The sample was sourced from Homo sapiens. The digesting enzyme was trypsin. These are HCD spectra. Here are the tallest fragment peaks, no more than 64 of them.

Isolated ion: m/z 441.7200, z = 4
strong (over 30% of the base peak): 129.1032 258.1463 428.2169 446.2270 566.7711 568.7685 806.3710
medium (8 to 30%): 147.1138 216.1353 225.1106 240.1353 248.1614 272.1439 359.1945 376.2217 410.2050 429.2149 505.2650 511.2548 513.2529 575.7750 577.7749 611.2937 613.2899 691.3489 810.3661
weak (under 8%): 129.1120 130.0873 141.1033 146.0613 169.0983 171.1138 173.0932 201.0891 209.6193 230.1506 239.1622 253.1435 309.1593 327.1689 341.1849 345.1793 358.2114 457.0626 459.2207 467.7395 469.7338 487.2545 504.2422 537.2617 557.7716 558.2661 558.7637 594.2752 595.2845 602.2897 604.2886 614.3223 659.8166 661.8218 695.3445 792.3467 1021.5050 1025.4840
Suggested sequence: KETSPAESKDWEQTK
Certainty: 99%
Modified residues: none
Error: +7.7 ppm
Protein match: Calreticulin-3 (CALR3, Q96L12)
Residues: 207-221
Taxon: Homo sapiens
Precursor neutral mass: 1762.851 Da
Residues whose order the peaks leave open: K1-E2
Marked peaks:
mz,ion
129.1032,y(1)-H2O
130.0873,y(1)-NH3
141.1033,internal PA-CO
147.1138,y(1)
169.0983,internal PA
173.0932,internal AE-CO
201.0891,internal AE
216.1353,internal SK
230.1506,a(2)
240.1353,b(2)-H2O
248.1614,y(2)
258.1463,b(2)
272.1439,b(5)++
327.1689,internal ESK-H2O
341.1849,b(3)-H2O
345.1793,internal ESK
358.2114,y(3)-H2O
359.1945,b(3)
376.2217,y(3)
428.2169,b(4)-H2O
446.2270,b(4)
459.2207,y(7)-NH3++
467.7395,y(7)++
487.2545,y(4)-H2O
505.2650,y(4)
511.2548,y(8)++
537.2617,b(10)++
566.7711,y(9)-H2O++
575.7750,y(9)++
602.2897,y(10)-H2O++
611.2937,y(10)++
614.3223,b(6)
659.8166,y(11)++
691.3489,y(5)
806.3710,y(6)
1021.5050,y(8)